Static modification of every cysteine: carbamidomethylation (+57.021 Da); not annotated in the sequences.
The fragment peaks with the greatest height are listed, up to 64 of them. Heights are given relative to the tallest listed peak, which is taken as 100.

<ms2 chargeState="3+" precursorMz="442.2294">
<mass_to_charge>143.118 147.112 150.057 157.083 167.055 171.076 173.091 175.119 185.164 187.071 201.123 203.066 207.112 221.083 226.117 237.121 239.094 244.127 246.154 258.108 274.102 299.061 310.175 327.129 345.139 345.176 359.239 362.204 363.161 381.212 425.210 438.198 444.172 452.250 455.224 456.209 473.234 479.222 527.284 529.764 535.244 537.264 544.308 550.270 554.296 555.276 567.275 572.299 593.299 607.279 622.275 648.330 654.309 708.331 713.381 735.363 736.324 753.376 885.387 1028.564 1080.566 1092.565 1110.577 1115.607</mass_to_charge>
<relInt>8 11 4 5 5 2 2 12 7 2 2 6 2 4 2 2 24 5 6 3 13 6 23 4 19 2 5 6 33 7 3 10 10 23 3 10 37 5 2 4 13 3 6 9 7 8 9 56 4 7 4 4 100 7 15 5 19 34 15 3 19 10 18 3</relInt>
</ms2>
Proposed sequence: KN(deam)TQVVSDAAYK
How sure: very high, 98%
Mods: deamidation on N2
Precursor error: -0.5 ppm
Cleavages seen: 10 of 11
Organism: Homo sapiens
Neutral mass: 1323.666 Da
Residues whose order the peaks leave open: K1-N2
Peak labels: 147.112 -> y1, 173.091 -> b3^2, 187.071 -> internal-DA, 203.066 -> internal-SD, 226.117 -> b2-18, 237.121 -> b4^2, 244.127 -> b2, 258.108 -> internal-DAA, 274.102 -> internal-SDA, 310.175 -> y2, 327.129 -> internal-N(deam)TQ-18, 345.139 -> internal-N(deam)TQ, 345.176 -> b3, 381.212 -> y3, 452.250 -> y4, 455.224 -> b4-18, 456.209 -> b4-17, 473.234 -> b4, 544.308 -> a5, 554.296 -> b5-18, 555.276 -> b5-17, 567.275 -> y5, 572.299 -> b5, 654.309 -> y6, 735.363 -> y7-18, 753.376 -> y7

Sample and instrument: Material from Homo sapiens was analysed. Experimental condition: material: kidney glomeruli (laser-microdissected, FFPE biopsy); clinical group: control (time zero kidney transplant). The peptides come from proteins digested with trypsin. Instrument of acquisition: Q Exactive.